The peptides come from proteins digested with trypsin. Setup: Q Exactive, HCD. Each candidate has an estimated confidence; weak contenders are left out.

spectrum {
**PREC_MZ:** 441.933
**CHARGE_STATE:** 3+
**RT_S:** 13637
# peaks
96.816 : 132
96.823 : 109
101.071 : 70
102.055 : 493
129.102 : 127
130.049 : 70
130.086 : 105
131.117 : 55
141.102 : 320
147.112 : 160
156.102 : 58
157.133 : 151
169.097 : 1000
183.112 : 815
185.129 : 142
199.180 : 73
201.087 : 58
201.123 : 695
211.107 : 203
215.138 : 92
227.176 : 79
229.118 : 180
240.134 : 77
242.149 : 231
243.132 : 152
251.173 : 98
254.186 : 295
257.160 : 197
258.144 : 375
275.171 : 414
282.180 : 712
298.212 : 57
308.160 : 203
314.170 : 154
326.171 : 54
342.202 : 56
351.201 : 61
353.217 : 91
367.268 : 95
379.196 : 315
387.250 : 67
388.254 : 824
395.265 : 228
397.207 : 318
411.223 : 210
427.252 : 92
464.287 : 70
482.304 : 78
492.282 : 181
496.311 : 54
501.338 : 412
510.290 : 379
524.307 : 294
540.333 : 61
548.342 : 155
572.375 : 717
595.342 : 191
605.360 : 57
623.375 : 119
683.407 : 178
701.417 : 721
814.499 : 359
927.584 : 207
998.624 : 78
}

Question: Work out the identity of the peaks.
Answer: 147.11 is y1 | 275.17 is y2 | 388.25 is y3 | 501.34 is y4 | 251.17 is y4++ | 572.38 is y5 | 701.42 is y6 | 814.50 is y7 | 927.58 is y8 | 998.62 is y9 | 548.34 is y10++ | 229.12 is b2 | 326.17 is b3 | 397.21 is b4 | 510.29 is b5 | 623.38 is b6 | 129.10 is y1-H2O | 130.09 is y1-NH3 | 257.16 is y2-H2O | 258.14 is y2-NH3 | 683.41 is y6-H2O | 211.11 is b2-H2O | 308.16 is b3-H2O | 379.20 is b4-H2O | 492.28 is b5-H2O | 605.36 is b6-H2O | 102.06 is a1 | 201.12 is a2 | 141.10 is int(PA-CO) | 157.13 is int(AI-CO) | 169.10 is int(PA) | 185.13 is int(AI) | 199.18 is int(IL-CO) | 201.09 is int(EA) | 215.14 is int(LE-CO) | 227.18 is int(IL) | 242.15 is int(LQ) | 243.13 is int(LE) | 282.18 is int(PAI) | 298.21 is int(AIL) | 314.17 is int(LEA) | 395.27 is int(PAIL) | 427.25 is int(AILE) | 524.31 is int(PAILE) | 595.34 is int(PAILEA) | 101.07 is Imm-Q

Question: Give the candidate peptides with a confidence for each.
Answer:
1) EVPAILEALLQK (almost certain, 99%)

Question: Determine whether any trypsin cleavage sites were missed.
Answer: No site was missed.

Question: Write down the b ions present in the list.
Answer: b2, b3, b4, b5 and b6.